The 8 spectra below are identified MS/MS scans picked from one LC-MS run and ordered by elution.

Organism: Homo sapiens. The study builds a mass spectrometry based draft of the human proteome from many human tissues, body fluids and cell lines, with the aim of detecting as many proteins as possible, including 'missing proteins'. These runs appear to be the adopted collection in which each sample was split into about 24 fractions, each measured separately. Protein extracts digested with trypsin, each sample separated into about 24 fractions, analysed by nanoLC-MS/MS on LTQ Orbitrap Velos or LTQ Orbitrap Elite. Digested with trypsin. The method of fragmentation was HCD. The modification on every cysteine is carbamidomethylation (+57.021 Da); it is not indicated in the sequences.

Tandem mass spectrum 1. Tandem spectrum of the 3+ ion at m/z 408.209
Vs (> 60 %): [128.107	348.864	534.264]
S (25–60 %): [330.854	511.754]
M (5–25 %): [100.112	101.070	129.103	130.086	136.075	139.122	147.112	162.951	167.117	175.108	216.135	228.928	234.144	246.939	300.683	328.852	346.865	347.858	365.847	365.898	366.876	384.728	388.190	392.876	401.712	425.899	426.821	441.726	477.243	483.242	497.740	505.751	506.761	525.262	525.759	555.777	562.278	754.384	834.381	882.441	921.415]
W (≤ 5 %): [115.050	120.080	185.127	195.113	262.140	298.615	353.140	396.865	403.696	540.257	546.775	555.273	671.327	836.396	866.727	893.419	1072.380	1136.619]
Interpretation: [Acetyl]-IGGAQNRSYSK, probability 0.99
Peaks accounted for: a1 128.107, y10++ 534.264, y9++ 505.751, y1-NH3 130.086, y1 147.112, y1-H2O 129.103, y2 234.144, y6 754.384, Imm-Q 101.070, y7 882.441, y10-H2O++ 525.262, y8++ 477.243, y7++ 441.726, Imm-Y 136.075, y2-H2O 216.135, b2-H2O 195.113, a2 185.127

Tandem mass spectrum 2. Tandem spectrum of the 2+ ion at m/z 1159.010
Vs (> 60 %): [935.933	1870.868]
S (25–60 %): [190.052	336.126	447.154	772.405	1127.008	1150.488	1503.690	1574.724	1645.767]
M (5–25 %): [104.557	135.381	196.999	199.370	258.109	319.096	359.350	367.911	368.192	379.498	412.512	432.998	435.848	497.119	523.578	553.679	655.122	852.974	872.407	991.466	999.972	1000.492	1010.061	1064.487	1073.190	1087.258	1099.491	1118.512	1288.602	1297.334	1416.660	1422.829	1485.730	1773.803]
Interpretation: [Acetyl]-M[Oxidation]EQPGAAASGAGGGSEEPGGGRSNK, probability 0.90
Peaks accounted for: y22++ 935.933, y22 1870.868, prec-CH4SO++ 1127.008, y8 772.405, b1 190.052, prec-NH3++ 1150.488, y18 1574.724, b3 447.154, y17 1503.690, y19 1645.767, y11-H2O 1099.491, b2 319.096, PGAAA internal 368.192, y16 1416.660, EQ internal 258.109, y14 1288.602, y23-NH3++ 991.466, y23++ 999.972, y21 1773.803, y24++ 1064.487

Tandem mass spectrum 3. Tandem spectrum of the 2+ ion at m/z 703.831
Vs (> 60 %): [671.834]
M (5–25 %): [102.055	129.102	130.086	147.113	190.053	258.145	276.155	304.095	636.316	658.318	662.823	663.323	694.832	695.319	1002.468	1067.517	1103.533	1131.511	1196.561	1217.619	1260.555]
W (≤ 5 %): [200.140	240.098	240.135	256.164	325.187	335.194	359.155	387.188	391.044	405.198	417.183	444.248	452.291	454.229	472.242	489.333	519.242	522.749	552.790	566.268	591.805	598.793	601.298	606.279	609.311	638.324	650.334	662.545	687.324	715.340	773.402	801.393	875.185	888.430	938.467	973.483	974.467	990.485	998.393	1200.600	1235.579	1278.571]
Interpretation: [Acetyl]-M[Oxidation]NLERVSNEEK, probability 0.99
Peaks accounted for: prec-CH4SO++ 671.834, b1 190.053, y2 276.155, y1 147.113, b9 1131.511, y1-H2O 129.102, y2-H2O 258.145, prec-NH3++ 695.319, b10 1260.555, b2 304.095, b10-CH4SO 1196.561, Imm-E 102.055, y1-NH3 130.086, b9-CH4SO 1067.517, y10 1217.619, b8 1002.468, prec-H2O++ 694.832, y10++ 609.311, y8 990.485, y5 606.279, b2-CH4SO 240.098, b8-CH4SO 938.467, b3 417.183, b7 888.430, b6 801.393, y3 405.198, y4 519.242, y3-H2O 387.188, a6 773.402, a8 974.467, b5-CH4SO 638.324

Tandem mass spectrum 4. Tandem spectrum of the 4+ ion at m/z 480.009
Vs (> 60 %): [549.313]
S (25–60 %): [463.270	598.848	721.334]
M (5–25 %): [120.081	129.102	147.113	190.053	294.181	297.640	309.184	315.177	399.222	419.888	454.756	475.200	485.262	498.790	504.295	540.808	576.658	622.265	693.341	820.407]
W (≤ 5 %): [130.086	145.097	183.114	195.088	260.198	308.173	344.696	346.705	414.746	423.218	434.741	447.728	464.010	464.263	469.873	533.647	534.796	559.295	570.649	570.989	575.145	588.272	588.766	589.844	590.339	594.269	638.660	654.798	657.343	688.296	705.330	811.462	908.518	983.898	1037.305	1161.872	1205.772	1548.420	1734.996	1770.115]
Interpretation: [Acetyl]-M[Oxidation]ERFVVTAPPARNRSK, probability 0.99
Peaks accounted for: y10++ 549.313, y11++ 598.848, y8++ 463.270, b5 721.334, y9++ 498.790, b4 622.265, b1 190.053, y15+++ 576.658, Imm-F 120.081, y8-NH3++ 454.756, y4 504.295, b6 820.407, y1 147.113, b3 475.200, y1-H2O 129.102, y8+++ 309.184, a5 693.341, a4 594.269, prec-CH4SO++++ 464.010, y11-H2O++ 589.844, y7-NH3 811.462, y1-NH3 130.086, y11-NH3++ 590.339, y8-NH3 908.518, prec-CH4SO++++ isotope 464.263, y7++ 414.746, y14+++ 533.647

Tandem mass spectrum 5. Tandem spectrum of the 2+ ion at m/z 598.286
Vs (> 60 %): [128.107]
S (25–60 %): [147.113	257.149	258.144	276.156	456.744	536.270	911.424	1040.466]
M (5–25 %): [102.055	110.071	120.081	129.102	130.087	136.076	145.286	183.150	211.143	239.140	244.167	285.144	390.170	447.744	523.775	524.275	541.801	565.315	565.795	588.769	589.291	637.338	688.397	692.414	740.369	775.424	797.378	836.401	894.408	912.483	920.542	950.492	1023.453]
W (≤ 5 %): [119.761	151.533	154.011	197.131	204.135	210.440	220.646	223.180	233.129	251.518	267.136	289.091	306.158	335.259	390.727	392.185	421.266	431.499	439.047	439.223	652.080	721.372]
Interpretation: [Acetyl]-LENGGFPYEK, probability 0.99
Peaks accounted for: a1 128.107, y8 911.424, y4 536.270, a2 257.149, y1 147.113, y9 1040.466, y2 276.156, y2-H2O 258.144, y1-H2O 129.102, Imm-F 120.081, b2 285.144, y7 797.378, y1-NH3 130.087, Imm-Y 136.076, Imm-E 102.055, y8-NH3 894.408, y9-NH3 1023.453, y6 740.369, y3 439.223, b2-H2O 267.136

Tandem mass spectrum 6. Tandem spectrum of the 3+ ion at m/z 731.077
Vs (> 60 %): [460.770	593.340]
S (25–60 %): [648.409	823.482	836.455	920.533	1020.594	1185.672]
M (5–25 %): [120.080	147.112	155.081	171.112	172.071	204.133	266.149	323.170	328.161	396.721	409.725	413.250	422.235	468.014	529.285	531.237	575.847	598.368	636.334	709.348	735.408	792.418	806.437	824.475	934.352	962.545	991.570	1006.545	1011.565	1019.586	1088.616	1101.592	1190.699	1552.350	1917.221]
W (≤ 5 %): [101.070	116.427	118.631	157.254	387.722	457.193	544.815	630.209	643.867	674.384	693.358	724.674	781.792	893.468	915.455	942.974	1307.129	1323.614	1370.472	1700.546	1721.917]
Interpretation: IGPPAVEAAVTPPAPPQPTPRK, probability 0.99
Peaks accounted for: y11++ 593.340, y8++ 460.770, y11 1185.672, y7 823.482, y8 920.533, y10 1088.616, PPA internal 266.149, y19++ 962.545, y5 598.368, b9 806.437, b11 1006.545, y9 991.570, PPQ internal 323.170, b2 171.112, GP internal 155.081, y1 147.112, b8 735.408, Imm-Q 101.070, y10++ 544.815, y12++ 643.867

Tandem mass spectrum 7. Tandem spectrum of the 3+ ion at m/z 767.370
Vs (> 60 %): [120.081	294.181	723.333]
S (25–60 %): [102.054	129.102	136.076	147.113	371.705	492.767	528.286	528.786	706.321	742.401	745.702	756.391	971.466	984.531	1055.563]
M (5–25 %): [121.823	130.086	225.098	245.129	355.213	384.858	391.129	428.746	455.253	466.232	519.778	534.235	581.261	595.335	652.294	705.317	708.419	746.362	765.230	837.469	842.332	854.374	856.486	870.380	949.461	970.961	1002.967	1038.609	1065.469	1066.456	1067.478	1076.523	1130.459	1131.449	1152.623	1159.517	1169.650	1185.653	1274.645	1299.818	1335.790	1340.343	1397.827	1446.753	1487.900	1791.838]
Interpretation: FPNRLNLEAIN[Deamidated]YMAADGDFK, probability 0.98
Peaks accounted for: Imm-F 120.081, y2 294.181, y7 723.333, b9 1055.563, b8++ 492.767, Imm-Y 136.076, y1-H2O 129.102, y1 147.113, b8 984.531, b9++ isotope 528.786, b9++ 528.286, Imm-E 102.054, b6++ 371.705, b6 742.401, y17++ 971.466, y6 652.294, y5 581.261, y7-H2O 705.317, b9-NH3++ 519.778, PNRLNL internal 708.419, y4 466.232, b12 1446.753, y8 854.374, PNRLN internal 595.335, b2 245.129, b7-H2O 837.469, y1-NH3 130.086

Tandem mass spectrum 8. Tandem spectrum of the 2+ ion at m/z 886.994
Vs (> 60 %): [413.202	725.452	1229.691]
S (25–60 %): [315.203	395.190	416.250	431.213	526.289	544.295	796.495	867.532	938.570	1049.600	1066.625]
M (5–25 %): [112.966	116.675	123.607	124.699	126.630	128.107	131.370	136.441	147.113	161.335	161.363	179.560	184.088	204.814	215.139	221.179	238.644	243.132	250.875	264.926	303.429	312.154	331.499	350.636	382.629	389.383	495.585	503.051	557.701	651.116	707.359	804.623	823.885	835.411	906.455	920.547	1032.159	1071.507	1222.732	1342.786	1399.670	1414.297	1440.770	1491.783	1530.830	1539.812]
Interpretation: [Acetyl]-ISSTLYQAAAPVLTPAK, probability 0.99
Peaks accounted for: b4-H2O 413.202, y12 1229.691, y7 725.452, y10 938.570, y3 315.203, b5-H2O 526.289, b4 431.213, y11 1066.625, y9 867.532, y8 796.495, y11-NH3 1049.600, b5 544.295, y4 416.250, b6 707.359, b3-H2O 312.154, b2 243.132, y15 1530.830, a1 128.107, b8 906.455, y13 1342.786, y10-H2O 920.547, b7 835.411, a2 215.139, y1 147.113, b14-H2O 1440.770